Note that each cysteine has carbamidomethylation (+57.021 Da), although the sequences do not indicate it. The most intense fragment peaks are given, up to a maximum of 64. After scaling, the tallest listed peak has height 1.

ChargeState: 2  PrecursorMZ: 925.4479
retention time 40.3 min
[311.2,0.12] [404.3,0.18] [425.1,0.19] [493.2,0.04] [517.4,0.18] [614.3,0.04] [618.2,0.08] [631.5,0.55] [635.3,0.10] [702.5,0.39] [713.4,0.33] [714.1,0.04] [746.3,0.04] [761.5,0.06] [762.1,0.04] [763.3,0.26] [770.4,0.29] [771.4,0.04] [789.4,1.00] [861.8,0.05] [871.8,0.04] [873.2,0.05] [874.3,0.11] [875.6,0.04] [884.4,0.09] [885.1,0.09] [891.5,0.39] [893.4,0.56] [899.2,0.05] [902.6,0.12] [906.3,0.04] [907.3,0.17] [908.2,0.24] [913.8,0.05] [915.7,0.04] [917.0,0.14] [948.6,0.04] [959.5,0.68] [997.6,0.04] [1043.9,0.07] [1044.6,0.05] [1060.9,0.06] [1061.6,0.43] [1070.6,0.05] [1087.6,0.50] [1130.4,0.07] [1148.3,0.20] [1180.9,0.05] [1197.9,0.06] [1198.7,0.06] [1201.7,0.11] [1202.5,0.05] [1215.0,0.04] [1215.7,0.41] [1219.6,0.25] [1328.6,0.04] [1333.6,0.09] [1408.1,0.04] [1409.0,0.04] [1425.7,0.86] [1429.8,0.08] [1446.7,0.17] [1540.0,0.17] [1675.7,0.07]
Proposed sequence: M(ox)YNPLQQGLSANINDR (0.98)
Monoisotopic mass: 1848.8788 Da
Error: +1.3 ppm
Share of listed intensity explained: 78%
Backbone bonds with an ion: 13 of 15
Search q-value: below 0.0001
Identified fragments: b2+ (311.2), y3+ (404.3), b3+ (425.1), y4+ (517.4), y5-NH3+ (614.3), b5-NH3+ (618.2), y5+ (631.5), b5+ (635.3), y6+ (702.5), y13++ (713.4), b6-NH3+ (746.3), y14-H2O++ (761.5), b6+ (763.3), y14++ (770.4), y7+ (789.4), b7-NH3+ (874.3), y8-H2O+ (884.4), b7+ (891.5), y8+ (902.6), b8+ (948.6), y9+ (959.5), b9-NH3+ (1044.6), b9+ (1061.6), y10-NH3+ (1070.6), y10+ (1087.6), b10-H2O+ (1130.4), b11-H2O+ (1201.7), y11+ (1215.7), b11+ (1219.6), y12+ (1328.6), b12+ (1333.6), y13+ (1425.7), b13-NH3+ (1429.8), b13+ (1446.7), y14+ (1540.0), b15+ (1675.7)

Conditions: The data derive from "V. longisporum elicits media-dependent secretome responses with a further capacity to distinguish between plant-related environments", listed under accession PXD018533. The biological source of the sample is Verticillium longisporum. The sample: strain: Vl43; material: culture supernatant (exoproteome); medium: simulated xylem medium; time: 4 days in test medium after 4 days pre-culture. Digestion of the proteins employed trypsin. For these measurements the instrument was LTQ Orbitrap Velos and fragmentation was done by CID. The fragment scans are low resolution (about ±0.5 m/z).